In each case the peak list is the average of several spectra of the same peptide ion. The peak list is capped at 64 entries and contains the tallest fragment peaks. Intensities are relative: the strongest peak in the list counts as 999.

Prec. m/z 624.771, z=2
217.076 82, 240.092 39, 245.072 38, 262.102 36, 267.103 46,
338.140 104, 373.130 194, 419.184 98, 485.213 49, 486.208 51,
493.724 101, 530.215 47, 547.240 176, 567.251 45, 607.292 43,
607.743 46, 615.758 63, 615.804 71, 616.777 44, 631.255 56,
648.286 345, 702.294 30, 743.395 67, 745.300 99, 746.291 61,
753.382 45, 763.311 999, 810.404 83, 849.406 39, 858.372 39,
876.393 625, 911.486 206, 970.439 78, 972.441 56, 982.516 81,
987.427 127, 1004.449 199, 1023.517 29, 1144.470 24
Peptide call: DEQLDTQEDR (confidence 0.99)
PTMs: none
Calculated mass: 1247.5266 Da
Intensity explained: 73%
Cleavages seen: 7 of 9
Assigned peaks: 217.076 is a2, 245.072 is b2, 373.130 is b3, 419.184 is y3, 486.208 is b4, 493.724 is y8-H2O++, 530.215 is y4-NH3, 547.240 is y4, 567.251 is y9++, 615.758 is p-H2O++, 631.255 is y5-NH3, 648.286 is y5, 745.300 is y6-H2O, 746.291 is y6-NH3, 763.311 is y6, 876.393 is y7, 987.427 is y8-NH3, 1004.449 is y8

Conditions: Origin (species): Zea mays. Spectra were acquired by CID fragmentation.